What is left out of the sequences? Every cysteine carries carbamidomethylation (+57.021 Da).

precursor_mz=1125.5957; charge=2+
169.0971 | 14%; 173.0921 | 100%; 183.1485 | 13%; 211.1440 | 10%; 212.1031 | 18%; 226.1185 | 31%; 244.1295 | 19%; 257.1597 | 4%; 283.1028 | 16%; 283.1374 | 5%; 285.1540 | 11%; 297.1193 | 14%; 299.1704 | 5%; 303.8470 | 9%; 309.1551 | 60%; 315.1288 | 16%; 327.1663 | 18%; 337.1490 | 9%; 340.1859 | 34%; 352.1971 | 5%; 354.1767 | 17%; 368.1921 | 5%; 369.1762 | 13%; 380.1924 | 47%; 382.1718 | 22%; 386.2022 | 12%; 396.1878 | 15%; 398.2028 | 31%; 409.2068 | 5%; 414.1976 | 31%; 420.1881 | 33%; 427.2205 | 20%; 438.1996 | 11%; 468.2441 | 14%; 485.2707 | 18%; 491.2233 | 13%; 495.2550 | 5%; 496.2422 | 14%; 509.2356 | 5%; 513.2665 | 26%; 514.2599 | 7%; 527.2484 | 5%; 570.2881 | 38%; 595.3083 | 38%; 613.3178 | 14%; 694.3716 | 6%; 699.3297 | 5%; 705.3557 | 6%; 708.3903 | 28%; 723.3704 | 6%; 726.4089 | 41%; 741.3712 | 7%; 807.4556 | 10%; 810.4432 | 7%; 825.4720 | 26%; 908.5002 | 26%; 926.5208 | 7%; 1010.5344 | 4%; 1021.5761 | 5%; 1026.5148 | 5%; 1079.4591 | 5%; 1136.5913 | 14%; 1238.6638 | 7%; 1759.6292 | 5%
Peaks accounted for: y2 = 173.0921 | y3-H2O = 226.1185 | y3 = 244.1295 | int(GGAV) = 285.1540 | int(EGGA) = 315.1288 | y4-H2O = 327.1663 | int(PLE) = 340.1859 | a5 = 386.2022 | b5-H2O = 396.1878 | int(PAGTA) = 398.2028 | b5 = 414.1976 | int(PLES) = 427.2205 | a6 = 485.2707 | b6-H2O = 495.2550 | b6 = 513.2665 | y7 = 570.2881 | int(PLESSV) = 613.3178 | y8 = 699.3297 | b11 = 1026.5148 | b13 = 1238.6638
Sequences that fit:
1. VEGGAVPLESSVLVTIEPAGTAPG	90%
Mass error: -1.0 ppm; Intensity explained: 42%; Backbone bonds with an ion: 8 of 23; Precursor neutral mass: 2249.177 Da; Specificity: one end was not made by the enzyme

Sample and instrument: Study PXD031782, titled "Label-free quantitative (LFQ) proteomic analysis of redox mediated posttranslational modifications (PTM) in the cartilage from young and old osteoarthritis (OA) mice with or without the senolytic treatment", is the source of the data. This one is from Mus musculus. The protease used was trypsin. Source instrument: Q Exactive HF.